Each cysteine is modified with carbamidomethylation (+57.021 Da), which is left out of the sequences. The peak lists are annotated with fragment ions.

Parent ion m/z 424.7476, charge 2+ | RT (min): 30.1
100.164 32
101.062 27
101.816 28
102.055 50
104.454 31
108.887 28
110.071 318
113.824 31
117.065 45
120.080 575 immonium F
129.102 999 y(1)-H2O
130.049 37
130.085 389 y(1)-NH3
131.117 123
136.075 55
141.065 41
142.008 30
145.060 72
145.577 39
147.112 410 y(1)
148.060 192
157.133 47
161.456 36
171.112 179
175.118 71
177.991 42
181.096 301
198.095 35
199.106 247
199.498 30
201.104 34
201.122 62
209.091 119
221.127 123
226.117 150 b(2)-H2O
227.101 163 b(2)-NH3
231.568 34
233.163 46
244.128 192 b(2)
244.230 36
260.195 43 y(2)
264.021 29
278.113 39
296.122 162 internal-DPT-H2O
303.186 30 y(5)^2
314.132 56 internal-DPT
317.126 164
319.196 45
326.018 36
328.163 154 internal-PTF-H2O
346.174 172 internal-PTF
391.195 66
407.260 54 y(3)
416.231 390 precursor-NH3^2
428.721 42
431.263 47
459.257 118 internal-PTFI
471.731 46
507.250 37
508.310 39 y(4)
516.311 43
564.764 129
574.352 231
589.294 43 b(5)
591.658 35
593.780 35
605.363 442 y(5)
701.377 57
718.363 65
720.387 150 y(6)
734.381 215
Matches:
1) KDPTFIK, 99%
Modified residues: none; Chemical formula: C40H65N9O11; Precursor mass error: +0.3 ppm; Bonds covered: 6 of 6; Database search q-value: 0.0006; Organism: Brugia malayi; Order taken from the database: none

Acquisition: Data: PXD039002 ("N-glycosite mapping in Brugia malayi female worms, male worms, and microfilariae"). The sample was taken from Brugia malayi. Enzyme: trypsin. Acquisition details: instrument Q Exactive, fragmentation HCD.